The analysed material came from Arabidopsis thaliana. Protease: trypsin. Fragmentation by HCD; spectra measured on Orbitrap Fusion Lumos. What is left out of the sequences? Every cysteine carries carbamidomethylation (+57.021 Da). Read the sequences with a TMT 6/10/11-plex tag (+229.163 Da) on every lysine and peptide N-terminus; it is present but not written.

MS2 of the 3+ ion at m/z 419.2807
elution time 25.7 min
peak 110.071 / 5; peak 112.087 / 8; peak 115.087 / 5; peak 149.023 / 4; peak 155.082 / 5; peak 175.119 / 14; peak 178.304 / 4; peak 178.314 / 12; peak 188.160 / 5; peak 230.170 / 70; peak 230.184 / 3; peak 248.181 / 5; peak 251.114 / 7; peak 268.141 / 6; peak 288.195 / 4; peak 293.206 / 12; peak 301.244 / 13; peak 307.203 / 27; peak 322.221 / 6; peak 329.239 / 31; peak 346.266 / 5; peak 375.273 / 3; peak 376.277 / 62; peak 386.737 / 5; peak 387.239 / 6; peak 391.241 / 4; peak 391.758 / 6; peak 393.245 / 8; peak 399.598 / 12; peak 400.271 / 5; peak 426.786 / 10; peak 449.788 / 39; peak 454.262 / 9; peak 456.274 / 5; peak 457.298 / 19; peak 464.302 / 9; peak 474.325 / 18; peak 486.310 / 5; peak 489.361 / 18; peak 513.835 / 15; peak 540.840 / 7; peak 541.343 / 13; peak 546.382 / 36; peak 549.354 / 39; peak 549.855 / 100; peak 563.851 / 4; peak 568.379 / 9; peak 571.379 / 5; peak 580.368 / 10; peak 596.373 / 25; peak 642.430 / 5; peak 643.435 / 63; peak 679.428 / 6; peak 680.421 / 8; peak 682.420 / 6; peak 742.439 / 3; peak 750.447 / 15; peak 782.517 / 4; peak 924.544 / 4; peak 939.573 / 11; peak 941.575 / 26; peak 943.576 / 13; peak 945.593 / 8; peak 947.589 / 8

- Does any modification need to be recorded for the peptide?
  None to report.

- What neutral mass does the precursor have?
  Subtract 1.00728 from the m/z and multiply the result by 3: 1254.820 Da.

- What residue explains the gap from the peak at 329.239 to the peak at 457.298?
  The two peaks differ by 128.059; this matches glutamine (Q), residue mass 128.059.

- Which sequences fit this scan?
  #1 VQRPGLK, almost certain, 99%

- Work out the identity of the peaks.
  230.17 whole tag
643.44 y4
376.28 y1
546.38 y3
329.24 b1
307.20 b3²⁺
596.37 b3-NH3
457.30 b2
489.36 y2
750.45 b5-NH3
301.24 a1
464.30 y6²⁺
112.09 imm. R-NH3
322.22 y4²⁺
391.76 y5-NH3²⁺
400.27 y5²⁺
782.52 y5-NH3

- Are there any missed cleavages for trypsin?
  None.

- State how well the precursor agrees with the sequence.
  Calculated m/z 419.2799 implies an error of +2.0 ppm.

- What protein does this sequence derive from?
  Protein ACTIVITY OF BC1 COMPLEX KINASE 7, chloroplastic (ABC1K7, B9DGY1), residues 288 to 294; it is shared, with other genes numbering 3.